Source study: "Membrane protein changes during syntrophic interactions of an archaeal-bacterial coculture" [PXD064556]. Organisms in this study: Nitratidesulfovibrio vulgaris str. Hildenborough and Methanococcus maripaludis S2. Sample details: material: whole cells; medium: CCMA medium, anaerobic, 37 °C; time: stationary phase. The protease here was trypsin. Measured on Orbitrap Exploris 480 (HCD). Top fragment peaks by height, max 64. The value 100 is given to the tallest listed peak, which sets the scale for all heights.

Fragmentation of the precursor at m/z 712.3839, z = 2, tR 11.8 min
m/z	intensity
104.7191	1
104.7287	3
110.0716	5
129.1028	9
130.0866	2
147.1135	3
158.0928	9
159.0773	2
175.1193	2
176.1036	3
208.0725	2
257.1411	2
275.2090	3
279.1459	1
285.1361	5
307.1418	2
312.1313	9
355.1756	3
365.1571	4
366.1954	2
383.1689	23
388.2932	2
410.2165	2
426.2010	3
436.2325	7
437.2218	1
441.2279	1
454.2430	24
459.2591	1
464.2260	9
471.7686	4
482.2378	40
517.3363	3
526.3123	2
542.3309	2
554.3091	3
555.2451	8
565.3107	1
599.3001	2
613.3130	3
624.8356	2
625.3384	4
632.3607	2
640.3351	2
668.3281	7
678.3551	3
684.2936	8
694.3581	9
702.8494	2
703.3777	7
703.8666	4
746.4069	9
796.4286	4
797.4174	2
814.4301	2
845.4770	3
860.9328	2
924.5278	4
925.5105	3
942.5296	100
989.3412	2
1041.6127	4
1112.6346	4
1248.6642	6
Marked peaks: 147.1135: y(1)+ | 275.2090: y(2)+ | 388.2932: y(3)+ | 517.3363: y(4)+ | 632.3607: y(5)+ | 746.4069: y(6)+ | 845.4770: y(7)+ | 942.5296: y(8)+ | 471.7686: y(8)++ | 1112.6346: y(10)+ | 159.0773: b(2)+ | 312.1313: b(3)+ | 383.1689: b(4)+ | 482.2378: b(5)+ | 678.3551: b(7)+ | 129.1028: y(1)-H2O+ | 130.0866: y(1)-NH3+ | 925.5105: y(8)-NH3+ | 1248.6642: y(11)-NH3+ | 624.8356: y(11)-NH3++ | 365.1571: b(4)-H2O+ | 464.2260: b(5)-H2O+ | 355.1756: a(4)+ | 454.2430: a(5)+ | 703.3777: precursor-H2O++ | 703.8666: precursor-NH3++ | 426.2010: PVND internal | 555.2451: PVNDE internal | 668.3281: PVNDEI internal | 110.0716: immonium H | 625.3384: y(11)-NH3++ 13C
Ranked matches:
- TGH[+15.9949]AVPVNDEIKK, 0.75